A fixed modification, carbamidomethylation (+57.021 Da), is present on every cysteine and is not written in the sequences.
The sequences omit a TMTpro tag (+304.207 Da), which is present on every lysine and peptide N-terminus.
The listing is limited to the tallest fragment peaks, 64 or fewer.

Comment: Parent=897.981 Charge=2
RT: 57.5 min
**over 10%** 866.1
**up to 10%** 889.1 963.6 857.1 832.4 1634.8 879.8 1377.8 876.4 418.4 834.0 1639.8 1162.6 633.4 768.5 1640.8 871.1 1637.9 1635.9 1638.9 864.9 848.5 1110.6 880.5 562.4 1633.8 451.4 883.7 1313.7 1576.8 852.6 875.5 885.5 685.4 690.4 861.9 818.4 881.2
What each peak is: 685.4 (y3), 832.4 (y4), 1162.6 (y8), 1377.8 (y11), 418.4 (b1), 562.4 (b3), 633.4 (b4), 690.4 (b5), 848.5 (b7), 963.6 (b8), 1110.6 (b9), 889.1 (precursor-H2O++)
Rank 1: LGSAGGTDFSM(ox)K 0.99
Modified residues: oxidation on M11
Share of listed intensity explained: 21%
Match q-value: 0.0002
Taxon: Homo sapiens
Residues the ladder does not order: G2-S3, G6-T7, S10-K12

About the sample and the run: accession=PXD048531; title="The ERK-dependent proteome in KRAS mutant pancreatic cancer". Taxon: Homo sapiens. Urea lysis, reduction/alkylation, LysC/trypsin digestion, TMTpro 16-plex labelling, high-pH RP fractionation (24 proteome fractions; Fe-NTA then TiO2 phosphoenrichment), nanoLC C18 120 min on Orbitrap Fusion Lumos, SPS-MS3 for proteome, HCD MS2 for phosphoproteome. The digestion used trypsin. Mass spectrometer: Orbitrap Fusion Lumos. Fragmentation method: CID. Expect fragment mass errors of up to 0.5 m/z.